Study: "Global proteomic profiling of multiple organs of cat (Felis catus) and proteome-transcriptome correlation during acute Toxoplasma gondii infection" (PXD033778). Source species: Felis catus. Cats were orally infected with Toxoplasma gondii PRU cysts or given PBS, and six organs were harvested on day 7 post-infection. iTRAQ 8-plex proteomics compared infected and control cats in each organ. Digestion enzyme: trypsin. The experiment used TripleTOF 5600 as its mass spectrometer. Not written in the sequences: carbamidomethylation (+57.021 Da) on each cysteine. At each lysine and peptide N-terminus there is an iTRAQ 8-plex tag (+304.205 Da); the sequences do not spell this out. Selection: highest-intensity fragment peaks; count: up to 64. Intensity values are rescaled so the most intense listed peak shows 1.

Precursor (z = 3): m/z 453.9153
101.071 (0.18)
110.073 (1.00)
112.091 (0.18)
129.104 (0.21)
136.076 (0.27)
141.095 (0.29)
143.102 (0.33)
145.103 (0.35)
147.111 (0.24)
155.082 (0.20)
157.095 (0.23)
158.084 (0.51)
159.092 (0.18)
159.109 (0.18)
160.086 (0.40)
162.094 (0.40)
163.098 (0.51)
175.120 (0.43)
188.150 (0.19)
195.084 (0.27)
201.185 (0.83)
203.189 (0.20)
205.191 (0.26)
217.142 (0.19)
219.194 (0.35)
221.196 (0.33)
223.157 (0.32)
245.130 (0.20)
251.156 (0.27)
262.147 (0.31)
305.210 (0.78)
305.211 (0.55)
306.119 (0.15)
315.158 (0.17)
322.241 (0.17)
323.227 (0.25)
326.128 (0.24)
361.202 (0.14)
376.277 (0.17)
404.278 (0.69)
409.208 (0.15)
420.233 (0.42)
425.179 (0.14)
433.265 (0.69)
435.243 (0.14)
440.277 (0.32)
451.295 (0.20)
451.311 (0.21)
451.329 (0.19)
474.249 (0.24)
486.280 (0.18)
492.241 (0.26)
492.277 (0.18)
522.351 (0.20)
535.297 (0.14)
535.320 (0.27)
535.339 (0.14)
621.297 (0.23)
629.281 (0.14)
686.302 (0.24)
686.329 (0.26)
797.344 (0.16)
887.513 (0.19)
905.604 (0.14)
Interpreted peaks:
- y1+, 175.120
- y2+, 361.202
- y3+, 492.241
- y4++, 315.158
- y5+, 686.329
- b1+, 433.265
- y6-NH3+, 797.344
- imm. Q, 101.071
- imm. H, 110.073
- imm. W, 159.092
Interpretation: QLQGHMWR
Assignment confidence: probable
Calculated monoisotopic mass: 1358.7184 Da
Backbone bonds with an ion: 6 of 7
Precursor neutral mass: 1358.724 Da
Residues whose order the peaks leave open: L2-Q3